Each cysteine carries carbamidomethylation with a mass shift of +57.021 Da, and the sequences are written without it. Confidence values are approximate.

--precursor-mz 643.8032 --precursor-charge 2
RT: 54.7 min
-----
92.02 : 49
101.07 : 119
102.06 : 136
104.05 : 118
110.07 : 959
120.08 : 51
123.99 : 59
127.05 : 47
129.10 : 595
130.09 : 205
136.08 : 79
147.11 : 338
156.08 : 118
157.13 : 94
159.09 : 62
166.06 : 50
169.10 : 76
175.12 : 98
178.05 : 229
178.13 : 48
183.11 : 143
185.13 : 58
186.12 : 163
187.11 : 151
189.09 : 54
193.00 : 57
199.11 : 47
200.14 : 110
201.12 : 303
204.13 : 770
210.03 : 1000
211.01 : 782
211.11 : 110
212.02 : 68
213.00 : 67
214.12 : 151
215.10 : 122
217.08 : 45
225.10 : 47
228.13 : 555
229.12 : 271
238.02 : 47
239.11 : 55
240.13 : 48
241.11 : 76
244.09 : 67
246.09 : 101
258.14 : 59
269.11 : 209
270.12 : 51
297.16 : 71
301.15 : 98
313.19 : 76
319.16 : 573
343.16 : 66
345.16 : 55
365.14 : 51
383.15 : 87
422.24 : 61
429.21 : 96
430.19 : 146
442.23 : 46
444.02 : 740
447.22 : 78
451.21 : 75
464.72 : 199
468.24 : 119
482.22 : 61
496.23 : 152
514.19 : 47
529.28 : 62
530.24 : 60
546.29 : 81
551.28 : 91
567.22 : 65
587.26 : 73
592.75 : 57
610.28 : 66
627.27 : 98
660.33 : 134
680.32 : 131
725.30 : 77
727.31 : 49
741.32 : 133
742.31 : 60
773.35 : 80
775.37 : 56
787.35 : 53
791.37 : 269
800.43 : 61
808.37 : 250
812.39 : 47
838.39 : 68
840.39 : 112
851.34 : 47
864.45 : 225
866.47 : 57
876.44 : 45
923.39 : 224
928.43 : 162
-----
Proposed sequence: LNMHMNVQN[+0.9840]GK
Assignment confidence: high
Chemical formula: C52H87N17O17S2; Mass error: +0.9 ppm; Protein: Amyloid-beta precursor protein (APP, P05067); Position in protein: 41-51; Protein's organism: Homo sapiens; Neutral mass: 1285.592 Da
Fragment matches: 101.07 [imm Q]; 104.05 [imm M]; 110.07 [imm H]; 129.10 [y(1)-H2O]; 130.09 [y(1)-NH3]; 147.11 [y(1)]; 186.12 [y(2)-H2O]; 187.11 [y(2)-NH3]; 200.14 [a(2)]; 204.13 [y(2)]; 211.11 [b(2)-NH3]; 228.13 [b(2)]; 301.15 [y(3)-H2O]; 319.16 [y(3)]; 343.16 [internal VQN[+0.9840]]; 345.16 [internal MNV]; 383.15 [internal NMH]; 429.21 [y(4)-H2O]; 430.19 [y(4)-NH3]; 447.22 [y(4)]; 464.72 [y(8)²⁺]; 468.24 [a(4)]; 482.22 [internal HMNV]; 496.23 [b(4)]; 514.19 [internal NMHM]; 530.24 [y(9)²⁺]; 546.29 [y(5)]; 587.26 [y(10)²⁺]; 627.27 [b(5)]; 660.33 [y(6)]; 741.32 [b(6)]; 791.37 [y(7)]; 812.39 [a(7)]; 840.39 [b(7)]; 928.43 [y(8)]

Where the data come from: The sample derives from Homo sapiens. Digestion was done with trypsin. The fragments were produced by HCD.